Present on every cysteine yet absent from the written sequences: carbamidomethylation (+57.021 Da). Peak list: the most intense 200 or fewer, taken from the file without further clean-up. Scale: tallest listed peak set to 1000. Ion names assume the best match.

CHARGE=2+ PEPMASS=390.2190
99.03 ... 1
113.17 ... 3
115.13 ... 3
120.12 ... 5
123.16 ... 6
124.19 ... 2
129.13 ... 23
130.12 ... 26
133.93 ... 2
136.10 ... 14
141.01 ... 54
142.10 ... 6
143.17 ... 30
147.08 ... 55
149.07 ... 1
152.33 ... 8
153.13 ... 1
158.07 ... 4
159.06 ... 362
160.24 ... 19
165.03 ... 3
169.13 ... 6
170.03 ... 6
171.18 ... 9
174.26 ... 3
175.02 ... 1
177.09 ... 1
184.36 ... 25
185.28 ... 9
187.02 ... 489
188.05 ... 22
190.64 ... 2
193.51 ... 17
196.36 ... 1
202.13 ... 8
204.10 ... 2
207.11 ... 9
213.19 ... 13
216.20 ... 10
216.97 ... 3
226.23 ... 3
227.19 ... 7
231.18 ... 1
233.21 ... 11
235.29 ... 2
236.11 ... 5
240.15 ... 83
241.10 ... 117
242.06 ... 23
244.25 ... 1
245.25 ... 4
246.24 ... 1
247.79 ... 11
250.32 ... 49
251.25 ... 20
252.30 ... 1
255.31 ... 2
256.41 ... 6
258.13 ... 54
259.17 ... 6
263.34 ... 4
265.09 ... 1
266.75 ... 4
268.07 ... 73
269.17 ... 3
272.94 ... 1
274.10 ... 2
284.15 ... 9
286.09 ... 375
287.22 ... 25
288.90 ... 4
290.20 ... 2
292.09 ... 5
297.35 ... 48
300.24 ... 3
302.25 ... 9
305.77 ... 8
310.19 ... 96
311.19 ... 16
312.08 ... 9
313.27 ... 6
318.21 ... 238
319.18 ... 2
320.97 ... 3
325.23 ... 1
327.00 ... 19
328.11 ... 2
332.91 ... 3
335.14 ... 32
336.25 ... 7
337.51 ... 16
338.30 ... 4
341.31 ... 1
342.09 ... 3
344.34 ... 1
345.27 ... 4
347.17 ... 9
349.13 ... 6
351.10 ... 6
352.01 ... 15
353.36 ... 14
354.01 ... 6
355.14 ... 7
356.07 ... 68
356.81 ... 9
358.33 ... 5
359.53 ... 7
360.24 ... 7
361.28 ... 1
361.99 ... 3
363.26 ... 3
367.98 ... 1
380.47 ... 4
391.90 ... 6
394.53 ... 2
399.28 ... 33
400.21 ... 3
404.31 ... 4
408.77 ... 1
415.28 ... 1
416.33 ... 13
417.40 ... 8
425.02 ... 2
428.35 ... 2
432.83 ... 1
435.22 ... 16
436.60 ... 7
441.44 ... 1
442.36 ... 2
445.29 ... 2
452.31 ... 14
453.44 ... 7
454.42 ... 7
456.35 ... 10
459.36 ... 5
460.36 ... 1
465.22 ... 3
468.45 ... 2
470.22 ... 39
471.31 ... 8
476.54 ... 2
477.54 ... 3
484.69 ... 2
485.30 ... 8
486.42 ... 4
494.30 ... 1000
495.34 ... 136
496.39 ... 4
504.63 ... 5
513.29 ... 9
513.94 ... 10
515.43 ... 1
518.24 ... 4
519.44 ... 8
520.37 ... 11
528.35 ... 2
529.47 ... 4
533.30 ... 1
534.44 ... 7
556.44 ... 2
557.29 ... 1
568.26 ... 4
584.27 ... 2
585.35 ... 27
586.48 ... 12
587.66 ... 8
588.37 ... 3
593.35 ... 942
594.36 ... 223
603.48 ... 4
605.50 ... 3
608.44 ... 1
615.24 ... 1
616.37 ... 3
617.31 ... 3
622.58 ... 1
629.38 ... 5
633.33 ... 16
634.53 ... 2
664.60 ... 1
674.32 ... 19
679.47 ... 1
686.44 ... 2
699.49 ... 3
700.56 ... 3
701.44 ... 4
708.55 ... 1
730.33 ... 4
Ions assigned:
147.08  y1
310.19  y2
494.30  y4
593.35  y5
297.35  y5^2+
187.02  b2
286.09  b3
399.28  b4
470.22  b5
129.13  y1-18
130.12  y1-17
268.07  b3-18
159.06  a2
258.13  a3
400.21  b4 13C
471.31  b5 13C
495.34  y4 13C
594.36  y5 13C
Assignment: DAVLAYK - probable, 90%
Modifications: none; Mass error: +1.2 ppm; Intensity explained: 71%; Backbone bonds with an ion: 5 of 6; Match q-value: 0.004; Measured neutral mass: 778.423 Da; Stretches of unproven order: D1-A2

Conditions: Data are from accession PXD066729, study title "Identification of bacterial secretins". Recorded for this sample: organism: Microcoleus autumnalis (Phormidium autumnale); material: cell envelope. Peptides were produced with trypsin as the protease. MS2 spectra: CID, acquired on LTQ Orbitrap Elite. MS2 resolution: low (0.5 m/z tolerance).